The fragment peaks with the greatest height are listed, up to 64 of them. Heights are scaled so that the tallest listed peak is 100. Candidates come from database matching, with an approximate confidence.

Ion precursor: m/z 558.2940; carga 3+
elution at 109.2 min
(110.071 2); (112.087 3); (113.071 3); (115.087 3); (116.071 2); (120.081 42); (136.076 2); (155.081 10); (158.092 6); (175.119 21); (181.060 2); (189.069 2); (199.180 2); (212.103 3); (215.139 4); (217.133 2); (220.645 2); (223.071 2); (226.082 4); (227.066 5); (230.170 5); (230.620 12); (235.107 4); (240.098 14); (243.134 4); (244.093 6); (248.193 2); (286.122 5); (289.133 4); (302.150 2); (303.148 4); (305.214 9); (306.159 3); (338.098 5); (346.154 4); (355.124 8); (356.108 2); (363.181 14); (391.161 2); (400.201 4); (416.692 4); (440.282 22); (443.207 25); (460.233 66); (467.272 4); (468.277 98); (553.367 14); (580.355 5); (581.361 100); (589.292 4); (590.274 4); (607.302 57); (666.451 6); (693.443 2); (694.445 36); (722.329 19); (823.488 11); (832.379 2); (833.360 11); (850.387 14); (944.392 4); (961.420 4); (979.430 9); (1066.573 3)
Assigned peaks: imm R-NH3 at 112.087, imm F at 120.081, imm Y at 136.076, int PG at 155.081, y1-NH3 at 158.092, y1 at 175.119, int GM at 189.069, int LE-CO at 215.139, y4++ at 230.620, int LE at 243.134, int QD at 244.093, int PGM at 286.122, y2-NH3 at 289.133, int FPG at 302.150, tag ion at 305.214, y2 at 306.159, y3-NH3 at 346.154, y3 at 363.181, int QDF at 391.161, y7-H2O++ at 416.692, a1 at 440.282, y4-NH3 at 443.207, y4 at 460.233, b1 at 468.277, a2 at 553.367, b2 at 581.361, y5-NH3 at 590.274, y5 at 607.302, a3 at 666.451, b3 at 694.445, y6 at 722.329, b4 at 823.488, y7-H2O at 832.379, y7-NH3 at 833.360, y7 at 850.387, y8-H2O at 961.420, y8 at 979.430, b6 at 1066.573
Potential peptides:
  [TMTpro]-YLLEQDFPGMR: 99%
Modified residues: a TMTpro tag on the N-terminus
Precursor mass error: -0.8 ppm
Matched intensity: 87%
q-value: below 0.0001

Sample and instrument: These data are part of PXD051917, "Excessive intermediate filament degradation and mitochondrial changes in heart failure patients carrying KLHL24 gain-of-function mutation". The analysed material came from Homo sapiens. The protease here was trypsin. Spectra from Orbitrap Exploris 480, fragmentation method HCD.